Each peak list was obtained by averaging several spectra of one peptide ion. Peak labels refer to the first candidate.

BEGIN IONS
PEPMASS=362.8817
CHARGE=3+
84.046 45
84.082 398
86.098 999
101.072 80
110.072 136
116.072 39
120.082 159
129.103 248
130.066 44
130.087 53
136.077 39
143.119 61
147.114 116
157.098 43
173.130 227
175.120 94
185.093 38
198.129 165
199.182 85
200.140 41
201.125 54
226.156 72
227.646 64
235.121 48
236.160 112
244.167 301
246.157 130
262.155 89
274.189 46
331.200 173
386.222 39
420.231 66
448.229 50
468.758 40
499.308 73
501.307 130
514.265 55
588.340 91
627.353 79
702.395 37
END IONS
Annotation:
* 147.114 = y1+
* 244.167 = y2+
* 331.200 = y3+
* 501.307 = y5+
* 588.340 = y6+
* 200.140 = b2+
* 386.222 = b3+
* 499.308 = b4+
* 129.103 = y1-H2O+
* 130.087 = y1-NH3+
* 226.156 = y2-H2O+
* 157.098 = y3-H2O++
* 173.130 = int(LS-CO)
* 185.093 = int(SP)
* 201.125 = int(LS)
* 84.082 = imm K-NH3
* 86.098 = imm L/I
First choice: KAWLSGLSPK
Est. probability: 0.99
Mods: none
Elemental formula: C51H83N13O13
Monoisotopic mass: 1085.6233 Da
Order taken from the database: K1-A2, G6-L7

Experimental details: The sample under study is from Escherichia coli. Fragmentation method: HCD.